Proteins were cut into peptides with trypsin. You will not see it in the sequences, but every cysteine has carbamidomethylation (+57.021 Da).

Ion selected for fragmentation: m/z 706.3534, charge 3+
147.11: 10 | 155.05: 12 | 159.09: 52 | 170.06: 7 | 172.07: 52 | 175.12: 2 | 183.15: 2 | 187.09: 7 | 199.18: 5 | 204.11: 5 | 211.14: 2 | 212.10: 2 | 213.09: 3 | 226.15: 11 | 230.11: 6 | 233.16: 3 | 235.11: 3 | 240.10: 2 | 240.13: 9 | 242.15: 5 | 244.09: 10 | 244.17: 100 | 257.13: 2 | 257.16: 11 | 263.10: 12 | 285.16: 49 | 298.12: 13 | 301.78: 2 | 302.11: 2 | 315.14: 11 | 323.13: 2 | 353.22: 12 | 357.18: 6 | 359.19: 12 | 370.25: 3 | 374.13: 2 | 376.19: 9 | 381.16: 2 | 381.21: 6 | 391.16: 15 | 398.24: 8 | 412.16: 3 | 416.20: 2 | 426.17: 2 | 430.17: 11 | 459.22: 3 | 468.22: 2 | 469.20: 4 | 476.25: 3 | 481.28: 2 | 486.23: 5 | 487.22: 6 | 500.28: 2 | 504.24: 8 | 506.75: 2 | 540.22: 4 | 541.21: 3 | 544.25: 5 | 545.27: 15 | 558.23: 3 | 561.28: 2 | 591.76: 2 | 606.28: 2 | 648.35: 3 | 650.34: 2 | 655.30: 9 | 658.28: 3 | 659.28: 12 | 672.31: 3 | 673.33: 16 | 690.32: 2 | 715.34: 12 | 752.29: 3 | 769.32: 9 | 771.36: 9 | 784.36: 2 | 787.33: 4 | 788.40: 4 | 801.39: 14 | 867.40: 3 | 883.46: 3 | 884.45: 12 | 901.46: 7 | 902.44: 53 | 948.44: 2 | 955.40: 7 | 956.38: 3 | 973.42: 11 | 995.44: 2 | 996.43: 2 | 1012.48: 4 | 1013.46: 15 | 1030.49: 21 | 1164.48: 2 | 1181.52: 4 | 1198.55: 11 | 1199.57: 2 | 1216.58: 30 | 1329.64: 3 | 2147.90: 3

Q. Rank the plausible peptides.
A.
1. GNLLQDFIWQTQQWDPK (secure)

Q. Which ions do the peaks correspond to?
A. 147.11 y1; 244.17 y2; 359.19 y3; 545.27 y4; 673.33 y5; 801.39 y6; 902.44 y7; 1030.49 y8; 1216.58 y9; 1329.64 y10; 172.07 b2; 285.16 b3; 398.24 b4; 788.40 b7; 901.46 b8; 226.15 y2-H2O; 784.36 y6-NH3; 1012.48 y8-H2O; 1013.46 y8-NH3; 506.75 y8-H2O^2; 1198.55 y9-H2O; 1199.57 y9-NH3; 155.05 b2-NH3; 381.21 b4-NH3; 771.36 b7-NH3; 883.46 b8-H2O; 884.45 b8-NH3; 257.16 a3; 370.25 a4; 212.10 int QT-H2O; 213.09 int DP; 230.11 int QT; 235.11 int DF-CO; 242.15 int LQ; 244.09 int QD; 257.13 int QQ; 263.10 int DF; 302.11 int WD; 315.14 int WQ; 357.18 int LQD; 376.19 int DFI; 391.16 int QDF; 430.17 int QWD; 504.24 int LQDF; 544.25 int WQTQ; 558.23 int QQWD; 159.09 immonium W

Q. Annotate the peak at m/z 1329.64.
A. The peak at m/z 1329.64 is y10: the last 10 residues (IWQTQQWDPK), charge 1+.

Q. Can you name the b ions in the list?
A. b2, b3, b4, b7 and b8.

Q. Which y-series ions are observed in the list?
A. y1, y2, y3, y4, y5, y6, y7, y8, y9 and y10.